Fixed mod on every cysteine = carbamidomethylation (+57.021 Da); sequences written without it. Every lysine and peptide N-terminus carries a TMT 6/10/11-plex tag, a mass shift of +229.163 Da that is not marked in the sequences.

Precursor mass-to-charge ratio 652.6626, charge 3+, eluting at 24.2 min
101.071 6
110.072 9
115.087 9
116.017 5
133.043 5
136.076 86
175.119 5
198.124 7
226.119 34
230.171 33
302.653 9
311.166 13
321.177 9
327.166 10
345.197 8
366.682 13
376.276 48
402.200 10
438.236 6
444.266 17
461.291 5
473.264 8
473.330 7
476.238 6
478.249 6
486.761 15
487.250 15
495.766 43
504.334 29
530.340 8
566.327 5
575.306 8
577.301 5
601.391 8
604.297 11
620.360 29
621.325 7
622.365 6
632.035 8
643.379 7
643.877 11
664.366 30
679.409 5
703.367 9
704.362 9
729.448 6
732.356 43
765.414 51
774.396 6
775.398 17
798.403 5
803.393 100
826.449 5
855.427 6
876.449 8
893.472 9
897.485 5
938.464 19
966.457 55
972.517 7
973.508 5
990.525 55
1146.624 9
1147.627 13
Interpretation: VDCQAYPQTCQK
Probability correct: 99%
Mods: only the fixed ones; Formula: C77[13C]8H136N20[15N]2O26S2; Theoretical neutral mass: 1954.9647 Da; Precursor error: +0.7 ppm; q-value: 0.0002; From protein: DnaJ homolog subfamily C member 10 (Dnajc10, Q498R3); Location: 726-737; Precursor neutral mass: 1954.966 Da
Peak identities: Q immonium (101.071) | C(cam) immonium (133.043) | Y immonium (136.076) | internal PQ-CO (198.124) | internal PQ (226.119) | whole tag (230.171) | internal PQT (327.166) | y1 (376.276) | y5-H2O^2+ (438.236) | b2 (444.266) | y6-H2O^2+ (486.761) | y6-NH3^2+ (487.250) | y6^2+ (495.766) | y2 (504.334) | y7^2+ (577.301) | b3 (604.297) | y3 (664.366) | a4 (704.362) | b4 (732.356) | y4 (765.414) | a5 (775.398) | b5 (803.393) | y5-NH3 (876.449) | y5 (893.472) | a6 (938.464) | b6 (966.457) | y6-H2O (972.517) | y6 (990.525)

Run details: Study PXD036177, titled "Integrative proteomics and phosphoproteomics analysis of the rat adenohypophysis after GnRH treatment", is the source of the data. The sample analysed here came from Rattus norvegicus. Conditions of this sample: material: adenohypophysis; multiplexed conditions: negative control and GnRH (gonadorelin) treated. For digestion, trypsin was used. Tandem mass spectra were obtained on Q Exactive HF by means of HCD fragmentation.